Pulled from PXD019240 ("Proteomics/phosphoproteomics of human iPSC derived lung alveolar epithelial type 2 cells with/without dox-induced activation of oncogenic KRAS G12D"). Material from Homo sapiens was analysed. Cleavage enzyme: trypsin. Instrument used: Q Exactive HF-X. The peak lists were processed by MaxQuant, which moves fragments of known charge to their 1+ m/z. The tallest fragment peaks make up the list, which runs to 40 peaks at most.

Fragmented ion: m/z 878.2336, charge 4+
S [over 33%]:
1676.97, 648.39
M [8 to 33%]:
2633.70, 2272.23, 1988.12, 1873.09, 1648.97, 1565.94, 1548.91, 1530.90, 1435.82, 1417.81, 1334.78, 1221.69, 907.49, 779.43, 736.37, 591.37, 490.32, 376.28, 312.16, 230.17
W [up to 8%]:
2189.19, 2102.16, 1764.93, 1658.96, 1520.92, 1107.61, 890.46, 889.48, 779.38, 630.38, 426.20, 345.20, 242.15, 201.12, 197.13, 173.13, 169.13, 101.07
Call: (tmt)-DIYDQK(tmt)LTLQPVDNSTISLQMGTNK(tmt) [99%]
Mass error: -0.1 ppm
Bonds covered: 18 of 24
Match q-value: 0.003
Neutral mass: 3508.905 Da
Residues the ladder does not order: I2-D4, Q5-K6, P11-V12, T16-I17, S18-L19
Interpreted peaks: 376.28 (y1) | 490.32 (y2) | 591.37 (y3) | 648.39 (y4) | 779.43 (y5) | 907.49 (y6) | 1107.61 (y8) | 345.20 (b1) | 736.37 (b4) | 1221.69 (b6) | 1334.78 (b7) | 1435.82 (b8) | 1548.91 (b9) | 1676.97 (b10) | 1873.09 (b12) | 1988.12 (b13) | 2102.16 (b14) | 2189.19 (b15) | 630.38 (y4-H2O) | 889.48 (y6-H2O) | 890.46 (y6-NH3) | 1417.81 (b8-H2O) | 1530.90 (b9-H2O) | 1658.96 (b10-H2O) | 2272.23 (b16-H2O) | 1520.92 (a9) | 1648.97 (a10) | 169.13 (internal PV-CO) | 173.13 (internal IS-CO) | 197.13 (internal PV) | 201.12 (internal IS) | 242.15 (internal LQ) | 312.16 (internal PVD) | 426.20 (internal PVDN) | 101.07 (imm Q) | 230.17 (cleaved tag)